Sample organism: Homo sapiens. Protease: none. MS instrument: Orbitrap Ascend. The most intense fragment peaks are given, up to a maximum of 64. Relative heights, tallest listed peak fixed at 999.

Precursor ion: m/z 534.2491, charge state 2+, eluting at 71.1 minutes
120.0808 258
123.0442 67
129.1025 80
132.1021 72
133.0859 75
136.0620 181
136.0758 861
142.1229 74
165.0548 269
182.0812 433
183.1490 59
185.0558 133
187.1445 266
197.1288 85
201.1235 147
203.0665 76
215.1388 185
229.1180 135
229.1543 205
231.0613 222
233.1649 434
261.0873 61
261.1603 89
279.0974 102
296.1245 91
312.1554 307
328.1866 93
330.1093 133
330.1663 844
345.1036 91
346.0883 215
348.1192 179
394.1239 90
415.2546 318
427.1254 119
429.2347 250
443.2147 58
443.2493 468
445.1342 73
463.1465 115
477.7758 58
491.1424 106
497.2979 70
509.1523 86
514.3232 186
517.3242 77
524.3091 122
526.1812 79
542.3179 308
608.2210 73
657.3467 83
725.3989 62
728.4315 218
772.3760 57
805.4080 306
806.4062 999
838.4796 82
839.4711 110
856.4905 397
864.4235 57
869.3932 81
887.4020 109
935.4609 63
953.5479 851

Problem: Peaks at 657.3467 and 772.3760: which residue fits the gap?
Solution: gap=115.0293; residue=aspartate (D); residue mass=115.0269

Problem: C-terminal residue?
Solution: Tyrosine, Y.

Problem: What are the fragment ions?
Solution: y1 (182.0812) | y2 (296.1245) | y4 (526.1812) | b2 (215.1388) | b3 (330.1663) | b4 (443.2493) | b5 (542.3179) | b6 (657.3467) | b7 (772.3760) | y2-NH3 (279.0974) | y3-NH3 (394.1239) | y4-NH3 (509.1523) | y5-NH3 (608.2210) | b2-H2O (197.1288) | b3-H2O (312.1554) | b5-H2O (524.3091) | b8-NH3 (869.3932) | a2 (187.1445) | a4 (415.2546) | a5 (514.3232) | int(DLV) (328.1866) | int(DDN) (345.1036) | int(TDLV) (429.2347) | int(DLVD) (443.2147) | immonium Y (136.0758)

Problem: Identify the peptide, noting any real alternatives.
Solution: LTDLVDDNY, probability 99%

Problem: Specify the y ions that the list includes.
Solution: y1, y2 and y4.